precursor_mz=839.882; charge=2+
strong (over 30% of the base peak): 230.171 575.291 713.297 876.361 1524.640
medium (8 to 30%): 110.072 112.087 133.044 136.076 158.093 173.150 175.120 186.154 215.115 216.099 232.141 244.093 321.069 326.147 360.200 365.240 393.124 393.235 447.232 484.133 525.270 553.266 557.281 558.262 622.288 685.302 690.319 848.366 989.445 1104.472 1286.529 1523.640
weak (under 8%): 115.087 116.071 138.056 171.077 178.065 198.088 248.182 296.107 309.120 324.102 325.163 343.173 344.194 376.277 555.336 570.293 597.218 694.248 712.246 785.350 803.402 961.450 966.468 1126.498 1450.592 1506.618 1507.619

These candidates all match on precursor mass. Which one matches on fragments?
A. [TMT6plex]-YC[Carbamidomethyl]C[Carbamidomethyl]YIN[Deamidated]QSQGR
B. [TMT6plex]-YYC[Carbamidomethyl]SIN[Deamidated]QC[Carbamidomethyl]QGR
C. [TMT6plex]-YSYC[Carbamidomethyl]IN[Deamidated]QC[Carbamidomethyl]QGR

Result: A, [TMT6plex]-YC[Carbamidomethyl]C[Carbamidomethyl]YIN[Deamidated]QSQGR.

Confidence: 99%
Matched peaks: [(230.171, "tag ion"), (575.291, "y5"), (713.297, "b3"), (876.361, "b4"), (175.120, "y1"), (1104.472, "b6"), (136.076, "immonium Y"), (848.366, "a4"), (393.235, "b1"), (365.240, "a1"), (158.093, "y1-NH3"), (685.302, "a3"), (553.266, "b2"), (484.133, "C[Carbamidomethyl]C[Carbamidomethyl]Y internal"), (321.069, "C[Carbamidomethyl]C[Carbamidomethyl] internal"), (558.262, "y5-NH3"), (557.281, "y5-H2O"), (447.232, "y4"), (525.270, "a2"), (232.141, "y2"), (989.445, "b5"), (690.319, "y6"), (216.099, "QS internal"), (244.093, "N[Deamidated]Q internal"), (133.044, "immonium C(cam)"), (112.087, "immonium R-NH3"), (215.115, "y2-NH3"), (360.200, "y3"), (1286.529, "y10"), (324.102, "C[Carbamidomethyl]Y internal"), (198.088, "QS-H2O internal"), (296.107, "C[Carbamidomethyl]Y-CO internal"), (343.173, "y3-NH3"), (966.468, "y8"), (803.402, "y7"), (961.450, "a5"), (1126.498, "y9"), (597.218, "C[Carbamidomethyl]C[Carbamidomethyl]YI internal")]